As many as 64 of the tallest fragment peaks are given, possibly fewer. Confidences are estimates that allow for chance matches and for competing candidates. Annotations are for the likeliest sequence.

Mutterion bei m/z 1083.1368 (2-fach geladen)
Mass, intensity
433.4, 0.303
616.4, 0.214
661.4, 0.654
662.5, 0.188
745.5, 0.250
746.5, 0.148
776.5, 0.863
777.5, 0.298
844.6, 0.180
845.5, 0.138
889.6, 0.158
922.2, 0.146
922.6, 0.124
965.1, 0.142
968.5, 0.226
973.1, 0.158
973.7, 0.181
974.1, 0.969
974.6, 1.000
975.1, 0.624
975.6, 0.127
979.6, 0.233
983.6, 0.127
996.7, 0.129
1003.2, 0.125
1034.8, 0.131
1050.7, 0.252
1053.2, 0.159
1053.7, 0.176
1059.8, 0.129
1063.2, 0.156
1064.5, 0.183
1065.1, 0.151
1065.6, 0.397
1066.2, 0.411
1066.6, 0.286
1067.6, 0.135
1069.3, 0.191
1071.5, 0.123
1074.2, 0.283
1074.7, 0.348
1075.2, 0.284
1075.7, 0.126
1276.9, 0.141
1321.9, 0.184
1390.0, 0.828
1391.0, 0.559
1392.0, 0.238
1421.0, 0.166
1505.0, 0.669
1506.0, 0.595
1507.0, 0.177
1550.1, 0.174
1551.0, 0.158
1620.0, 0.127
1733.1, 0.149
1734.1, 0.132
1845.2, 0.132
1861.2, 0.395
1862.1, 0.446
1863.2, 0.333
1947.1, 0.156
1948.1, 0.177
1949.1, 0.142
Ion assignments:
616.4 y5
745.5 y6
844.6 y7
1276.9 y8
1390.0 y9
1505.0 y10
1620.0 y11
1733.1 y12
433.4 b1
661.4 b3
776.5 b4
889.6 b5
1321.9 b6
1421.0 b7
1550.1 b8
1861.2 b11-17
1074.2 precursor-18^2+
662.5 b3 M+1
746.5 y6 M+1
777.5 b4 M+1
1391.0 y9 M+1
1506.0 y10 M+1
1551.0 b8 M+1
1734.1 y12 M+1
1862.1 b11-17 M+1
Suggested sequence: [iTRAQ8plex]-QLDDLK[iTRAQ8plex]VELSQLR
Certainty: 99%
Not ruled out: n/a
Modifications: an iTRAQ 8-plex tag on the N-terminus and an iTRAQ 8-plex tag on K6; Formula: C81[13C]14H165N25[15N]2O29; Monoisotopic mass: 2164.2677 Da; Matched intensity: 47%; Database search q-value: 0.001; Order not fixed by the main ion series: L9-R13

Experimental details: Material from Rattus norvegicus was analysed. Sample conditions: strain: Sprague Dawley; material: primary neonatal cardiomyocytes; treatment: anti-Flag immunoprecipitation; medium: DMEM/F12 with 10% fetal bovine serum; mixed conditions: 3 Flag-MEF2A transfected and 3 non-transfected control IPs. Digest: trypsin. Measured on Orbitrap Fusion (CID). Fragment tolerance: 0.5 m/z.